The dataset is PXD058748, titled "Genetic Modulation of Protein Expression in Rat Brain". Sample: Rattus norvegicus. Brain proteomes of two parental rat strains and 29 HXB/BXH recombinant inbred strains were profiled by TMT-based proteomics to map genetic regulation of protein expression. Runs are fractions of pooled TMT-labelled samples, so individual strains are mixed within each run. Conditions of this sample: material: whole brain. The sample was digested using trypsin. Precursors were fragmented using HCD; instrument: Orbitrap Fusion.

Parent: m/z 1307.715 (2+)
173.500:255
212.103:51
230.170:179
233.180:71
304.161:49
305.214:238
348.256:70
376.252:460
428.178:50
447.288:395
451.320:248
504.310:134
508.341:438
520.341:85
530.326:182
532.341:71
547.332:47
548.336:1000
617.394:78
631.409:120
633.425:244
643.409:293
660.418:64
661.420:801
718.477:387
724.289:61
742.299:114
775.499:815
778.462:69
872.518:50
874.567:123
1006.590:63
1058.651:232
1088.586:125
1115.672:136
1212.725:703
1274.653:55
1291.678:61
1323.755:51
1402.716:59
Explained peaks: 212.10 int. PN; 305.21 intact tag; 348.26 a1; 376.25 b1; 428.18 int. PNTD; 447.29 b2; 451.32 y1; 508.34 y2; 520.34 a3; 530.33 b3-H2O; 548.34 b3; 633.43 a4; 643.41 b4-H2O; 661.42 b4; 718.48 y4; 775.50 y5; 872.52 b6; 874.57 y6; 1058.65 y8; 1088.59 b8; 1115.67 y9; 1212.73 y10; 1274.65 b10; 1323.76 y11-NH3; 1402.72 b11
Shortlist:
1. [+304.2071]-AATLPNTDGEQPGPSVGPLGK[+304.2071], 0.99
Mods: a TMTpro tag on the N-terminus and a TMTpro tag on K21
Formula: C102[13C]14H190N26[15N]4O37
Share of listed intensity explained: 84%
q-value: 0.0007
Order not shown by the fragments: P5-N6, T7-D8, G9-E10, P14-S15, P18-L19